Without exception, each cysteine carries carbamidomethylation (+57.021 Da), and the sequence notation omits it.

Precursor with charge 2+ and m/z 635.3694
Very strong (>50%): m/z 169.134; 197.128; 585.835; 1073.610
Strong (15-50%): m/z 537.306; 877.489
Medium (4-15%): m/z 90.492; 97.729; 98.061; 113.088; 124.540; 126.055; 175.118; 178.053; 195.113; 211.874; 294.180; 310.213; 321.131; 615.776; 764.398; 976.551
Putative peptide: VPPVINQFVTR
Estimated probability: 99%
Modifications: none
Monoisotopic mass: 1268.7241 Da
Precursor error: +0.1 ppm
Intensity explained: 87%
Bond coverage: 6 of 10
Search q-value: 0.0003
Organism: Chlamydomonas reinhardtii
Stretches of unproven order: N6-T10
Fragment matches: {"169.134": "a2", "175.118": "y1", "195.113": "int PP", "197.128": "b2", "294.180": "b3", "310.213": "int PVI", "537.306": "y9 2+", "585.835": "y10 2+", "764.398": "y6", "877.489": "y7", "976.551": "y8", "1073.610": "y9"}

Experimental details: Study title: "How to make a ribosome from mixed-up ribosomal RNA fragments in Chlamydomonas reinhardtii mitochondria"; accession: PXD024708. This sample is of Chlamydomonas reinhardtii origin. The study characterises the mitochondrial ribosome of the green alga Chlamydomonas reinhardtii by biochemistry, cryo-EM, cryo-ET and amiRNA knockdowns. Mitoribosomes were isolated from purified mitochondria by sucrose density gradients, and gradient fractions were analysed by nanoLC-MS/MS to identify their protein composition. Only one run is deposited here. Protein digestion was performed with trypsin. Data were collected on Q Exactive.